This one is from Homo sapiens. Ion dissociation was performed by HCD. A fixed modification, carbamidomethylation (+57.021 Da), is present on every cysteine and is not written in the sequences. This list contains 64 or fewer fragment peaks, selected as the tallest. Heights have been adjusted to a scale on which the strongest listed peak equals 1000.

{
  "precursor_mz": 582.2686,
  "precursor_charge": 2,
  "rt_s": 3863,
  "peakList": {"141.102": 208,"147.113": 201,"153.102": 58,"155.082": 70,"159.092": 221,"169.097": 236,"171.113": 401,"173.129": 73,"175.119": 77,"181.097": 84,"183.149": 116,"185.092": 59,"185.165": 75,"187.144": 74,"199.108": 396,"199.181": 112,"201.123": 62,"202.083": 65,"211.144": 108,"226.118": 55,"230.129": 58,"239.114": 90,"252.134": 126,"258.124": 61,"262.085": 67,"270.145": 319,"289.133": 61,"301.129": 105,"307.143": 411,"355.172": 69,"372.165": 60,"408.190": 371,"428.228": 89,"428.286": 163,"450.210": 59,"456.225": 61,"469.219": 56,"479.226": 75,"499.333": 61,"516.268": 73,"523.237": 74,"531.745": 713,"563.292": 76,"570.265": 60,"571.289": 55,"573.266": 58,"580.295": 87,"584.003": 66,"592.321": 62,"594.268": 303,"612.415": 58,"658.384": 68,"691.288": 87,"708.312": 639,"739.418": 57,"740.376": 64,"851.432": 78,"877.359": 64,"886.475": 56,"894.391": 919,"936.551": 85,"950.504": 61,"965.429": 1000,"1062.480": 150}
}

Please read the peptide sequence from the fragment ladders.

The precursor has m/z 582.2686 and charge 2+, which gives a neutral mass of 1162.523 Da.

y series, C-terminal residue first, counted from water plus a proton (19.018):
y1 147.113: +128.095 = K
y2 307.143: +160.030 = C(+57.02)
y3 408.190: +101.047 = T
y4 594.268: +186.078 = W
y5 708.312: +114.044 = N
y6 894.391: +186.079 = W
y7 965.429: +71.038 = A
y8 1062.480: +97.051 = P
MH+ minus the last y ion: 101.05 = T

We read the b series from the N-terminus, starting from a proton (1.007):
b2 199.108: +198.101 = a gap (could be P + T, in either order)
b3 270.145: +71.037 = A
b4 456.225: +186.080 = W
b5 570.265: +114.040 = N

Peptide match TPAWNWTCK; calc. mass 1162.523 Da.

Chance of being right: 0.99
Ions assigned:
internal PA-CO	141.10
y1	147.11
W immonium	159.09
internal PA	169.10
a2	171.11
b2-H2O	181.10
b2	199.11
internal AW-CO	230.13
b3-H2O	252.13
internal AW	258.12
internal TC	262.09
b3	270.15
y2-H2O	289.13
internal WN	301.13
y2	307.14
internal AWN	372.17
y3	408.19
a4	428.23
b4	456.23
internal PAWN	469.22
y8^2	531.75
b5	570.27
p-H2O^2	573.27
y4	594.27
y5-NH3	691.29
y5	708.31
y6-NH3	877.36
y6	894.39
y7	965.43
y8	1062.48